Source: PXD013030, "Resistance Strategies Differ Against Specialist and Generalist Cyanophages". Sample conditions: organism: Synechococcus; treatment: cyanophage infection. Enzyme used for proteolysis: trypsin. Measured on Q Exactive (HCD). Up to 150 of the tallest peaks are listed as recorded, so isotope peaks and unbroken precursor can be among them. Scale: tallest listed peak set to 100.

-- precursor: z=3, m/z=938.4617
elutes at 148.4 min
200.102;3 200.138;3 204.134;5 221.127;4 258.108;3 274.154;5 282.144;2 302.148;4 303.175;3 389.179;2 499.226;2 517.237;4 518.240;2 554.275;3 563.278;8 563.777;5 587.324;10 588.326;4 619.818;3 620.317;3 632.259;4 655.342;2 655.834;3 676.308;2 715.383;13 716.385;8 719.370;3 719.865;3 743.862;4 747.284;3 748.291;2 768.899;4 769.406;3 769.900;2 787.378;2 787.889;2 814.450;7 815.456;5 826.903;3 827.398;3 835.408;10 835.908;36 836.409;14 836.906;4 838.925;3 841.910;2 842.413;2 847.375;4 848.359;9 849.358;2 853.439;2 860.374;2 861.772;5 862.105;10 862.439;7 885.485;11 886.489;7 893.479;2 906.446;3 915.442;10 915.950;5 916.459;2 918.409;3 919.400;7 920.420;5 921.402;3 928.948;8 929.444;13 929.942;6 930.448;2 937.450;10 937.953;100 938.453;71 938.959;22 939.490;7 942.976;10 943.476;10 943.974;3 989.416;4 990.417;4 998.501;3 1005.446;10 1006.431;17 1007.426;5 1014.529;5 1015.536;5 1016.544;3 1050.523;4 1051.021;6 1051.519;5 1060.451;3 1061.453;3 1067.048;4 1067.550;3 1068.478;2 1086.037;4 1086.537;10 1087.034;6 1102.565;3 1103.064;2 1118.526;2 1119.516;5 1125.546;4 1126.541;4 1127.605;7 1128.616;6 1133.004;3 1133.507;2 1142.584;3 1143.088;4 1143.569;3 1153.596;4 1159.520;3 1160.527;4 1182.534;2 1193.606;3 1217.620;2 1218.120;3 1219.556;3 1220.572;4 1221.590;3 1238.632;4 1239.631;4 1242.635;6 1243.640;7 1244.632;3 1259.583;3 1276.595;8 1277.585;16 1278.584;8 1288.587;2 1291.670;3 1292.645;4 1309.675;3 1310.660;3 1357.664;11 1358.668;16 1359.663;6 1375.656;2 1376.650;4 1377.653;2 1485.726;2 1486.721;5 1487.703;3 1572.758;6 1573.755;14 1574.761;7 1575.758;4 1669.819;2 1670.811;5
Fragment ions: y2 = 204.134, y6 = 676.308, y8 = 848.359, y9 = 919.400, y10 = 1006.431, y11 = 1119.516, y12 = 1220.572, y13 = 1277.585, y14 = 1376.650, b2 = 258.108, b8 = 853.439, b11 = 1125.546, b11++ = 563.278, b12 = 1238.632, b12++ = 619.818, b13 = 1309.675, b13++ = 655.342, b14++ = 719.370, b15++ = 768.899, y10-NH3 = 989.416, y13-H2O = 1259.583, y15-NH3 = 1487.703, y15-H2O++ = 743.862, y17-H2O = 1670.811, y17-H2O++ = 835.908, y19-NH3++ = 928.948, b11-H2O++ = 554.275, b12-NH3 = 1221.590, b13-H2O = 1291.670, b13-NH3 = 1292.645, b17-H2O++ = 838.925, b23-NH3++ = 1118.526, b11++ iso1 = 563.777, b12++ iso1 = 620.317, b14++ iso1 = 719.865, b15++ iso1 = 769.406, b15++ iso2 = 769.900, y17-H2O++ iso1 = 836.409, y17-H2O++ iso2 = 836.906, y8 iso1 = 849.358, y19-NH3++ iso1 = 929.444, y19-NH3++ iso2 = 929.942, y19-NH3++ iso3 = 930.448, y10-NH3 iso1 = 990.417, y10 iso1 = 1007.426, b11 iso1 = 1126.541, b12 iso1 = 1239.631, y13 iso1 = 1278.584, y14 iso1 = 1377.653
Peptide call: EQAKPIADSNAIAQVGTISAGN[Deamidated]DEEVGK
How sure: medium, 80%
Close rivals: another sequence or form [very low, 20%]